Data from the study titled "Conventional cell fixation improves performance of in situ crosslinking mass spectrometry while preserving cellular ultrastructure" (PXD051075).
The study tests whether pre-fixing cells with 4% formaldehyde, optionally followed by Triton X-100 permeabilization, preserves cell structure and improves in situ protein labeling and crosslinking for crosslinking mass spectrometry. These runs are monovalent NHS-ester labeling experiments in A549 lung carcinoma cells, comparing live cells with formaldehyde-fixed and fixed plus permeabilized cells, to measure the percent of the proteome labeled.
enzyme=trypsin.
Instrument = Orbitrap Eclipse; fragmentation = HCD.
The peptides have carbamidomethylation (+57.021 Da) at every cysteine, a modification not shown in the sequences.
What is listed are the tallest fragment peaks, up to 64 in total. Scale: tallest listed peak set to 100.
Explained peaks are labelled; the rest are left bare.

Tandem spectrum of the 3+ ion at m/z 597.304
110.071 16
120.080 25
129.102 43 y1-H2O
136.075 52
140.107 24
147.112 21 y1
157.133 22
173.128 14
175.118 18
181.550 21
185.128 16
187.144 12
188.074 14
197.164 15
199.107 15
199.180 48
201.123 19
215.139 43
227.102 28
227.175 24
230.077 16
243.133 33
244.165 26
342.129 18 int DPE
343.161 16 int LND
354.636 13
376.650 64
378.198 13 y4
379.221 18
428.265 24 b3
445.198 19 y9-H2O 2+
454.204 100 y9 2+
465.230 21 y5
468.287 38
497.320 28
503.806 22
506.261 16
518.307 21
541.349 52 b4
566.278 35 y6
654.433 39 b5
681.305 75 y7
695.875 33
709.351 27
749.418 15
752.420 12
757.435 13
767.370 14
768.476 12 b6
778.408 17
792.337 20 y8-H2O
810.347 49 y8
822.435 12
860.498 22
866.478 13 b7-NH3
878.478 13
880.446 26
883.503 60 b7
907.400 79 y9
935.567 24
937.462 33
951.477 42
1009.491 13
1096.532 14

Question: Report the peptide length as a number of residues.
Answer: Peptide length = 16 residues.

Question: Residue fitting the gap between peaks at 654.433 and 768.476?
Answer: Here the gap is 114.043, a match for asparagine (N) with its residue mass of 114.043.

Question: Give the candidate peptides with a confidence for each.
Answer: KWLLLNDPEDTSSGSK
Reliability: 99%

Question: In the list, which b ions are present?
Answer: b3, b4, b5, b6 and b7.

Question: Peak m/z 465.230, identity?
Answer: m/z 465.230 represents y5, namely the last 5 residues (SSGSK), charge 1+.